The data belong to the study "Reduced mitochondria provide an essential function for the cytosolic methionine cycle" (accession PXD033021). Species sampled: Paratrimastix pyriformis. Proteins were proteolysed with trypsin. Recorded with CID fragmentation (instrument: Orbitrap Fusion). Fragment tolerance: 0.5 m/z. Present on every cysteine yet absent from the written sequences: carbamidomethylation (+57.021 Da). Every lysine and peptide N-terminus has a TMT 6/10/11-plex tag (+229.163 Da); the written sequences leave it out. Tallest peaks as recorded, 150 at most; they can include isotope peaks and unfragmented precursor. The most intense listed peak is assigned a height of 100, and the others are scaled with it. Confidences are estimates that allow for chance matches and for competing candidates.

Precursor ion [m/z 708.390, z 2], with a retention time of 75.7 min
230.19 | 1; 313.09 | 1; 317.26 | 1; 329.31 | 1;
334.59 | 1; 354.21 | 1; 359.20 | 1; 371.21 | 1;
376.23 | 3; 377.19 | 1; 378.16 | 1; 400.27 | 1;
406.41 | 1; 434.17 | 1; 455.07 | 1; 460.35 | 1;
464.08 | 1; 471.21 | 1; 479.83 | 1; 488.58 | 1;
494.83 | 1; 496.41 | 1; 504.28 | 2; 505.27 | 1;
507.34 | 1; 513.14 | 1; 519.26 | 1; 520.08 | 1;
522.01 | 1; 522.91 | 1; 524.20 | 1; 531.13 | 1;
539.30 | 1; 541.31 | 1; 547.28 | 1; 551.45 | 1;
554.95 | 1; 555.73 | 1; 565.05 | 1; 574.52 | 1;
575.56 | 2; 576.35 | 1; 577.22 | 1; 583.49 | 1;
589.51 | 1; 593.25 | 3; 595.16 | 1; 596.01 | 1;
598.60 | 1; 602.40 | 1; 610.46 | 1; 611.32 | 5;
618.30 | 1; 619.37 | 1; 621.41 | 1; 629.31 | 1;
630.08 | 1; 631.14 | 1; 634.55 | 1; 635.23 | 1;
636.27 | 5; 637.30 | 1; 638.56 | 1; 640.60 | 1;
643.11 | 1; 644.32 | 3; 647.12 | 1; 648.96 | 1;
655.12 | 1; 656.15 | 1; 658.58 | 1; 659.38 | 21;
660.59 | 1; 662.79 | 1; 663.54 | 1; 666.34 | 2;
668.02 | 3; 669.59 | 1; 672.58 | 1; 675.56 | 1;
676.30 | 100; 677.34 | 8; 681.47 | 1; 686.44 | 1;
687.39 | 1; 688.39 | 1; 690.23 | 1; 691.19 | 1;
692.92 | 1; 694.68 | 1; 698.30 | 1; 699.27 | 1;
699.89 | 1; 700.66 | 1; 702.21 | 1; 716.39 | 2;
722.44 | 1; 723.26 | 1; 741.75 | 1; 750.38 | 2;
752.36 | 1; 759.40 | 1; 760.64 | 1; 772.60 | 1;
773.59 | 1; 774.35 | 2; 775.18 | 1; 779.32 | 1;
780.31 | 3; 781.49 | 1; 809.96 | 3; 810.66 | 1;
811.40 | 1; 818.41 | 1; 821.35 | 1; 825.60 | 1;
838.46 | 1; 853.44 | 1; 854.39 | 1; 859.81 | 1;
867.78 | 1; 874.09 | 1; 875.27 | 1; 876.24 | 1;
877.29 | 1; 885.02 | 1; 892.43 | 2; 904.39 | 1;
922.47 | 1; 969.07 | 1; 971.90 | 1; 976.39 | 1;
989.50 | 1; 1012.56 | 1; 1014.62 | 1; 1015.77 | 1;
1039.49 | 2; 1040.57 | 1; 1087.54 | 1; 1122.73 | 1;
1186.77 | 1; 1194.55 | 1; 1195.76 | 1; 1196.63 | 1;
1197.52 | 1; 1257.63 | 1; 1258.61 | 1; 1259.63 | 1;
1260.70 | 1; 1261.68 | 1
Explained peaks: 376.23 [y1], 636.27 [y3], 780.31 [b5], 377.19 [y1+i], 637.30 [y3+i], 781.49 [b5+i]
Match: M[Oxidation]FAANPYK, probability 0.90
Modified residues: oxidation on M1 | Elemental formula: C60[13C]8H104N12[15N]2O16S | Calculated monoisotopic mass: 1414.7685 Da | Residues whose order the peaks leave open: M1-N5, P6-Y7